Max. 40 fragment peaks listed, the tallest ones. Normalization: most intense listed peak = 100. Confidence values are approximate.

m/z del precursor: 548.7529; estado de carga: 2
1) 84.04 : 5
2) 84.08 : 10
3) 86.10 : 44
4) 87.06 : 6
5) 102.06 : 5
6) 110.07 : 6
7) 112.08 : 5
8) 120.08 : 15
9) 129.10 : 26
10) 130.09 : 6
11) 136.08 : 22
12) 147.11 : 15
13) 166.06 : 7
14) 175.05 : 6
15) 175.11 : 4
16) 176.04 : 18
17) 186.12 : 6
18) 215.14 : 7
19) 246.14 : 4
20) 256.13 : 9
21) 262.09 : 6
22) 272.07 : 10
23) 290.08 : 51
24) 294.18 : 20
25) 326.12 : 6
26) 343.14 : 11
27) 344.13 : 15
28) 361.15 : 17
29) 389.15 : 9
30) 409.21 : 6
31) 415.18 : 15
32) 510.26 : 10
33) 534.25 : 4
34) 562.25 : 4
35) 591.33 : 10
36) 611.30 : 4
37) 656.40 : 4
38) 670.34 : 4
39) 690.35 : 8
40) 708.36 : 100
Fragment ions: {"imm(K-NH3)": 84.08, "imm(N)": 87.06, "imm(F)": 120.08, "y1-H2O": 129.10, "y1-NH3": 130.09, "y1": 147.11, "b1": 176.04, "a2": 262.09, "b2-H2O": 272.07, "b2": 290.08, "y2": 294.18, "a3": 361.15, "b3": 389.15, "y3": 409.21, "int PTTD": 415.18, "y4": 510.26, "int PTTDF": 562.25, "y5": 611.30, "y6-H2O": 690.35, "y6": 708.36}
Sequence: (+27.99)-M(+15.99)NVPTTDFK
Match confidence: 90%
Other contenders: none
Modified residues: formylation on the N-terminus and oxidation on M1
Calculated mass: 1095.4907 Da
Matched intensity: 66%
Cleavages seen: 8 of 8
Species: Flavobacterium johnsoniae
Measured neutral mass: 1095.491 Da

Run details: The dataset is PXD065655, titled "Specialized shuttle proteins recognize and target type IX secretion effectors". Species sampled: Flavobacterium johnsoniae. Sample conditions: strain: CJ1827 (streptomycin-resistant derivative of ATCC 17061); material: cell lysate; medium: Casitone Yeast Extract (CYE); extract: anti-GFP co-immunoprecipitation after DSSO cross-linking. Enzymatic digestion was performed using trypsin. The mass spectrometer was Q Exactive Plus. Where isotope peaks gave a fragment's charge, it was converted to its singly charged m/z.